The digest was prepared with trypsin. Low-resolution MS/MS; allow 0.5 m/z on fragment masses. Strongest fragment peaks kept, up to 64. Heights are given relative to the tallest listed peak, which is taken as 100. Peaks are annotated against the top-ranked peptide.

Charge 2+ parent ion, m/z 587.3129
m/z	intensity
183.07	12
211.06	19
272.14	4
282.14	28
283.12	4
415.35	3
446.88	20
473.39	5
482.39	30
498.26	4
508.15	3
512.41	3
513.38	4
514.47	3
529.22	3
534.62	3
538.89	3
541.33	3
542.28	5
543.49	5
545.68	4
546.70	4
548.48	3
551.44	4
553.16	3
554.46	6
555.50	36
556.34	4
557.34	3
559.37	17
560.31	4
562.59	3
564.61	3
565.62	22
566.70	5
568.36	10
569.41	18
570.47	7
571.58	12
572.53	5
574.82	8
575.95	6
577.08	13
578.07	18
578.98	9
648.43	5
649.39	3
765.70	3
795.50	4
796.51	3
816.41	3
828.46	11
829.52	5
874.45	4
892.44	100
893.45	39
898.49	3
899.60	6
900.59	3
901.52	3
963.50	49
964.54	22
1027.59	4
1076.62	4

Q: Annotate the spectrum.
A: 648.43 y6, 795.50 y7, 892.44 y8, 446.88 y8^2+, 963.50 y9, 482.39 y9^2+, 1076.62 y10, 211.06 b2, 282.14 b3, 898.49 b9, 1027.59 b10, 529.22 y5-18, 874.45 y8-18, 508.15 b5-18, 183.07 a2, 498.26 a5, 578.07 prec-18^2+, 893.45 y8 isotope, 964.54 y9 isotope

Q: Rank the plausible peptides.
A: PLAPM(+15.99)TGTIEK
Probability correct: 0.99
Not ruled out: -